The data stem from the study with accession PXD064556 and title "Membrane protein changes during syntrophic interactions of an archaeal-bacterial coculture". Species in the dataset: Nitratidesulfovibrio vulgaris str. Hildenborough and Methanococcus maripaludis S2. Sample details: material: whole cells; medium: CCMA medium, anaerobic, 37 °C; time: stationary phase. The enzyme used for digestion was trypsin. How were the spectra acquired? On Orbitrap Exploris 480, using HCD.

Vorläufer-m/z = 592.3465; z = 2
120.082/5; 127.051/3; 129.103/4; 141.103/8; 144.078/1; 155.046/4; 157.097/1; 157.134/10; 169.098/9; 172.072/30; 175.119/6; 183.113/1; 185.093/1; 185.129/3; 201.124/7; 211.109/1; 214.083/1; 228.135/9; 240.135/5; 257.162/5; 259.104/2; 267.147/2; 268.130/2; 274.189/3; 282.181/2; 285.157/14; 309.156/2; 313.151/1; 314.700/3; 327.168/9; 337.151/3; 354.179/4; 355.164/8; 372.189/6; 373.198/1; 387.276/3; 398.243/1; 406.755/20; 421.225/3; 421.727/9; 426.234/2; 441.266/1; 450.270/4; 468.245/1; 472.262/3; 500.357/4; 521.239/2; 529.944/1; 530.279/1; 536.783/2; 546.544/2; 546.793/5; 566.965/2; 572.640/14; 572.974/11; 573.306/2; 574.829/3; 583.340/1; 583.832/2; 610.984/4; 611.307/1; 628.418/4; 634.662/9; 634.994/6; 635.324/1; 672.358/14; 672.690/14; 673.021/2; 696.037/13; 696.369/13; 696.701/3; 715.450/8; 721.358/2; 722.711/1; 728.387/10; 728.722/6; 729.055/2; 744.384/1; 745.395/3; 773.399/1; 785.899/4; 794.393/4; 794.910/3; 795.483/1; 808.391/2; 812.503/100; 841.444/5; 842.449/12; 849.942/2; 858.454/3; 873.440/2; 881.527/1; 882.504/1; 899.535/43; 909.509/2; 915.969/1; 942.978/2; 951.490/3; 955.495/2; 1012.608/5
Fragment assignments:
* 175.12 = y(1)
* 274.19 = y(2)
* 387.28 = y(3)
* 500.36 = y(4)
* 628.42 = y(5)
* 715.45 = y(6)
* 812.50 = y(7)
* 406.76 = y(7)^2+
* 899.54 = y(8)
* 450.27 = y(8)^2+
* 172.07 = b(2)
* 285.16 = b(3)
* 372.19 = b(4)
* 795.48 = y(7)-17
* 398.24 = y(7)-17^2+
* 881.53 = y(8)-18
* 882.50 = y(8)-17
* 441.27 = y(8)-18^2+
* 155.05 = b(2)-17
* 267.15 = b(3)-18
* 268.13 = b(3)-17
* 354.18 = b(4)-18
* 355.16 = b(4)-17
* 144.08 = a(2)
* 257.16 = a(3)
* 583.34 = parent-18^2+
* 583.83 = parent-17^2+
* 157.10 = int(SP-28)
* 183.11 = int(LS-18)
* 185.09 = int(SP)
* 201.12 = int(LS)
* 228.14 = int(NL)
* 313.15 = int(PSQ)
* 426.23 = int(PSQL)
Call: GNLSPSQLLVR 0.99
Theoretical neutral mass: 1182.6721 Da
Precursor error: +5.4 ppm
Intensity explained: 51%
Backbone bonds with an ion: 9 of 10
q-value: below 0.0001
Species: Methanococcus maripaludis
Observed mass: 1182.678 Da
Order taken from the database: G1-N2